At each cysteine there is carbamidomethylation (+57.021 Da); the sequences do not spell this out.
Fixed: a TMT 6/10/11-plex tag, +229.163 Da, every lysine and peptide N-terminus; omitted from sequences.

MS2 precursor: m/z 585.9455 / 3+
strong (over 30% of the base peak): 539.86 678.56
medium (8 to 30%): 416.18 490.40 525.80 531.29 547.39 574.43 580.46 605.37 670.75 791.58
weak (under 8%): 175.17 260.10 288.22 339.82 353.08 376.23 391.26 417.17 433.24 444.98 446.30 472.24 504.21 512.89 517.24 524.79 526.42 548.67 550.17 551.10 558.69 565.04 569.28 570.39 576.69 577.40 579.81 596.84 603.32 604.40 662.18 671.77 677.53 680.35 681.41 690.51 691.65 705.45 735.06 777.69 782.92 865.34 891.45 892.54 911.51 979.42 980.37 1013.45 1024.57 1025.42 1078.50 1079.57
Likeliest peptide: NTEMCNVMMQLR
Chance of being right: 99%
Lower-ranked matches: -
Modified residues: only the fixed ones; Molecular formula: C67[13C]4H123N20[15N]O22S4; Precursor mass error: +0.4 ppm; Explained intensity: 72%; Bonds covered: 9 of 11; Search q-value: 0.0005; Observed mass: 1754.815 Da
Fragment annotation: y2 288.22, y3 416.18, y4 547.39, y5 678.56, y5^2 339.82, y7 891.45, y7^2 446.30, y8^2 526.42, b3 574.43, b4 705.45, b5 865.34, b6 979.42, b6^2 490.40, b7 1078.50, b7^2 539.86, b8^2 605.37, b9^2 670.75, b10^2 735.06, b11^2 791.58, y3 isotope 417.17, y7 isotope 892.54, b6 isotope 980.37, b7 isotope 1079.57

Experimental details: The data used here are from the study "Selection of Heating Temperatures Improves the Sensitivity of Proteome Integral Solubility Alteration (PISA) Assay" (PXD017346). In terms of species, the sample is from Homo sapiens. Protease used: trypsin. Instrument = Orbitrap Fusion; fragmentation = CID. Expect fragment mass errors of up to 0.5 m/z.